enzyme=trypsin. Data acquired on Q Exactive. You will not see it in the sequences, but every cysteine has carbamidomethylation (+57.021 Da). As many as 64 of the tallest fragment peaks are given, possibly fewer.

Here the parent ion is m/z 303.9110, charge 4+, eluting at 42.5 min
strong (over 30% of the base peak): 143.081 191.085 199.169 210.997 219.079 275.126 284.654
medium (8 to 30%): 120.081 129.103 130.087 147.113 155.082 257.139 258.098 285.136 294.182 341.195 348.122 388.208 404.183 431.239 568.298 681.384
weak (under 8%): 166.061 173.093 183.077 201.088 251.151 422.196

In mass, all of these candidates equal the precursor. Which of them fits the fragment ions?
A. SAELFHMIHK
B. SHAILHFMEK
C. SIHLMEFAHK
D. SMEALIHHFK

D. Matched b and y ions per candidate: 1 for A, 1 for B, 1 for C and 9 for D.

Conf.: 99%
Peak labels: 120.081 (F immonium); 129.103 (y1-H2O); 130.087 (y1-NH3); 147.113 (y1); 173.093 (int. EA-CO); 183.077 (int. EA-H2O); 191.085 (a2); 201.088 (int. EA); 219.079 (b2); 251.151 (int. IH); 257.139 (int. HF-CO); 275.126 (int. HH); 284.654 (y4++); 285.136 (int. HF); 294.182 (y2); 341.195 (y5++); 348.122 (b3); 388.208 (int. IHH); 422.196 (int. HHF); 431.239 (y3); 568.298 (y4); 681.384 (y5)